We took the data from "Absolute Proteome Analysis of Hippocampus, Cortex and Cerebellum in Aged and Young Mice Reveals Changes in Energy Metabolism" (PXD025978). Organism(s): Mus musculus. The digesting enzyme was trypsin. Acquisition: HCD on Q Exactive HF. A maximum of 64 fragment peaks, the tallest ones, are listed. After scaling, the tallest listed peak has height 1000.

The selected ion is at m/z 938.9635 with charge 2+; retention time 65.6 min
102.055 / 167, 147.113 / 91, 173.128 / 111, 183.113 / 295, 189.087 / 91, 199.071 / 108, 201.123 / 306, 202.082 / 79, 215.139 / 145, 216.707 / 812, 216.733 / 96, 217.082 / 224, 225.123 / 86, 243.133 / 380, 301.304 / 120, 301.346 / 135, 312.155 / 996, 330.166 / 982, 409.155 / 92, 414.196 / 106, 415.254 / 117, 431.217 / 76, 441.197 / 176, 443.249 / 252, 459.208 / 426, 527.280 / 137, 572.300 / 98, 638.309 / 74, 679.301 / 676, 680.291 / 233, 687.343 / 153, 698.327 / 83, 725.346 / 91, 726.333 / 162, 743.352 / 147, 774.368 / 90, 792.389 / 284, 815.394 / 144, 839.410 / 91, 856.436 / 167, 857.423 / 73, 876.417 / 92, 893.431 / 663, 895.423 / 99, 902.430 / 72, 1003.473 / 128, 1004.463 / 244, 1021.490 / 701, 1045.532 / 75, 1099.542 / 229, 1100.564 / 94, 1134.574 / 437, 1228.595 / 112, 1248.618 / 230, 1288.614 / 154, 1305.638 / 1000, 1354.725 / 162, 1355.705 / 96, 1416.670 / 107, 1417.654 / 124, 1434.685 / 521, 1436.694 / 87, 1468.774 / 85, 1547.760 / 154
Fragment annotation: 409.155 y4, 679.301 y6 +RN, 792.389 y7 +L, 893.431 y8 +T, 1021.490 y9 +Q, 1134.574 y10 +L, 1248.618 y11 +N, 1305.638 y12 +G, 1434.685 y13 +E, 1547.760 y14 +L, 201.123 b2 +IS, 330.166 b3 +E, 443.249 b4 +L, 743.352 b7 +EGN, 856.436 b8 +L, 1354.725 b12, 1468.774 b13 +N, 102.055 y1-H2O, 189.087 y2-H2O, 774.368 y7-H2O, 1003.473 y9-H2O, 1004.463 y9-NH3, 1288.614 y12-NH3, 1416.670 y13-H2O, 1417.654 y13-NH3, 183.113 b2-H2O, 312.155 b3-H2O, 725.346 b7-H2O, 726.333 b7-NH3, 839.410 b8-NH3, 173.128 a2, 415.254 a4, 199.071 int(SE-H2O), 202.082 int(NS), 215.139 int(TL), 217.082 int(SE), 225.123 int(EL-H2O), 243.133 int(EL), 414.196 int(LEGN), 459.208 int(SELE)
Best candidate: ISELEGNLQTLRNSN[Deamidated]ST (prob. 0.90)
Modified residues: deamidation on N15
Calculated mass: 1875.9174 Da
Share of listed intensity explained: 77%
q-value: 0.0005
Neutral mass: 1875.912 Da